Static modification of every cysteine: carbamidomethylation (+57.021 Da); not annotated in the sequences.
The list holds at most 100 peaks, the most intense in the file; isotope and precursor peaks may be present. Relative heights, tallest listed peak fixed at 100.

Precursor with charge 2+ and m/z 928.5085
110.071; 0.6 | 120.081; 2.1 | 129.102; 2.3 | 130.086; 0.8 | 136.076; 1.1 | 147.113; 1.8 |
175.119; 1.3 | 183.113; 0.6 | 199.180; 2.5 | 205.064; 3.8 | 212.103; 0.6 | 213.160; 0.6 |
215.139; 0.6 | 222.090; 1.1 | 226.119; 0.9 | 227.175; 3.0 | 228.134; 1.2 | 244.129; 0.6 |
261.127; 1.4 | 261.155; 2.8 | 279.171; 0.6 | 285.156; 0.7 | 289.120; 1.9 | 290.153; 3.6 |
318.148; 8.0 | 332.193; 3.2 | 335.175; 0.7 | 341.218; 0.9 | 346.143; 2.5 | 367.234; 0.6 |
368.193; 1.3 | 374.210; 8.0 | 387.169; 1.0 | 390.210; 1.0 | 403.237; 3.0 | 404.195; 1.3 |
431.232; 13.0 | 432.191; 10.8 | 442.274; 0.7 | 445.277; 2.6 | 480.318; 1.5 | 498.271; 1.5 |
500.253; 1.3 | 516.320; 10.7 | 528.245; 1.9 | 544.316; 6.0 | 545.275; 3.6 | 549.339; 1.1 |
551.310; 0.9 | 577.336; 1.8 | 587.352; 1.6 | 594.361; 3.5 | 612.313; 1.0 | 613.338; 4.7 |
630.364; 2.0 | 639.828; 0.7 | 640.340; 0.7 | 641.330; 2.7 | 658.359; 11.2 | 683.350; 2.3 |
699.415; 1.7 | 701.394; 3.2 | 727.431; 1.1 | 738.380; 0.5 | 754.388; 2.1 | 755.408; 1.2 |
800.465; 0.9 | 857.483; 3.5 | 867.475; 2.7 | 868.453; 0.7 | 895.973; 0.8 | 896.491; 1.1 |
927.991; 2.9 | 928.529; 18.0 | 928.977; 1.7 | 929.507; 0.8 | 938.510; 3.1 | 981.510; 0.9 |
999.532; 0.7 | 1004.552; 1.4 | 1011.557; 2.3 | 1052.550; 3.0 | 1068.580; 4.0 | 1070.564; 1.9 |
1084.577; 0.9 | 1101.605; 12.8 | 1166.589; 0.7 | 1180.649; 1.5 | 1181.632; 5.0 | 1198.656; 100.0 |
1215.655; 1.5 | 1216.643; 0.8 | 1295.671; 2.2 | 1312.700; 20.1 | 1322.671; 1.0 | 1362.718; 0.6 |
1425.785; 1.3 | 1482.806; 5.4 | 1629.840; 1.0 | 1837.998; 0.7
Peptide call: LIM(+15.99)GLNPPFGVNAALANK
Probability: 99%
Not ruled out: none
Modifications: oxidation on M3
Theoretical neutral mass: 1855.0026 Da
Intensity explained: 74%
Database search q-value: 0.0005
Observed mass: 1855.002 Da
Order not shown by the fragments: none
Matched peaks:
1198.66 → y12
1312.70 → y13
431.23 → b4
1101.61 → y11
658.36 → b6
432.19 → internal M(+15.99)GLN
516.32 → a5
374.21 → b3
318.15 → internal IM(+15.99)G
544.32 → b5
1482.81 → y15
1181.63 → y12-NH3
205.06 → internal M(+15.99)G
857.48 → y9
594.36 → b6-CH4SO
332.19 → y3
701.39 → y7
227.18 → b2
403.24 → a4
261.16 → y2
641.33 → b6-NH3
445.28 → y4
199.18 → a2
129.10 → y1-H2O
1295.67 → y13-NH3
120.08 → imm(F)
630.36 → a6
147.11 → y1
587.35 → y6
480.32 → b5-CH4SO
498.27 → internal PPFGV
1004.55 → y10
261.13 → internal IM(+15.99)
1425.79 → y14
228.13 → internal LN
755.41 → b7
612.31 → internal PPFGVN
1629.84 → y16
800.47 → y8
1084.58 → y11-NH3
551.31 → y11²⁺
130.09 → y1-NH3
285.16 → internal GLN
999.53 → b9
212.10 → internal NP
367.23 → b4-CH4SO
244.13 → y2-NH3
738.38 → b7-NH3

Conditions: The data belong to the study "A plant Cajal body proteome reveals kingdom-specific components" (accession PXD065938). Material from Nicotiana benthamiana was analysed. Sample details: material: leaf nuclear fractions and isolated Cajal bodies; extract: fluorescence-activated sorted nuclei and particles, crosslink reversed; method: label-free, Orbitrap Exploris 480, top20 HCD; pooled peak list. Proteins were cut into peptides with trypsin. Note that fragments of known charge are reported as if singly charged.